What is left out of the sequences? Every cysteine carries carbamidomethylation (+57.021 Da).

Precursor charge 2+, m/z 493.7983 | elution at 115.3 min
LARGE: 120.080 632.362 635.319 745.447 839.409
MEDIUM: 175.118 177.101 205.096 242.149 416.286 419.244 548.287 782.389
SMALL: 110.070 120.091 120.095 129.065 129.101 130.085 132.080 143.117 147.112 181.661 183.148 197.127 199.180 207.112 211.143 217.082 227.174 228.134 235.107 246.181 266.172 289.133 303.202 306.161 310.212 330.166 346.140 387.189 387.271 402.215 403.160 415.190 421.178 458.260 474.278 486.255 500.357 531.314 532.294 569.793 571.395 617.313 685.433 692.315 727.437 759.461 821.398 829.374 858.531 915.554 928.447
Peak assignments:
147.11	y1 +K
246.18	y2 +V
303.20	y3 +G
416.29	y4 +L
531.31	y5 +D
632.36	y6 +T
745.45	y7 +L
858.53	y8 +L
915.55	y9 +G
129.07	b2 +AG
242.15	b3 +L
129.10	y1-H2O
130.09	y1-NH3
727.44	y7-H2O
330.17	int. LTD
387.19	int. TDLG
Best candidate: AGLLTDLGVK (near certain)
Modified residues: none | Elemental formula: C44H79N11O14 | Calculated mass: 985.5808 Da | Precursor error: +1.3 ppm | Explained intensity: 24% | Backbone bonds with an ion: 9 of 9 | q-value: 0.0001 | Protein: Glutamate synthase [NADPH] small chain (gltD, P9WN19) | Protein's organism: Mycobacterium tuberculosis | Precursor neutral mass: 985.582 Da
Likely co-fragmented peptide: FGFSEIMR/2 at m/z 493.74, with y1 175.12, b2 205.10, y2 306.16, y3 419.24, y4 548.29, y5 635.32, y6 782.39, y7 839.41

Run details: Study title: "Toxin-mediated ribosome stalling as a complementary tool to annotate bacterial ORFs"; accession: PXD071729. The sample was taken from Mycobacterium tuberculosis H37Rv. The enzyme used for digestion was trypsin. Mass spectrometer used: Orbitrap Eclipse.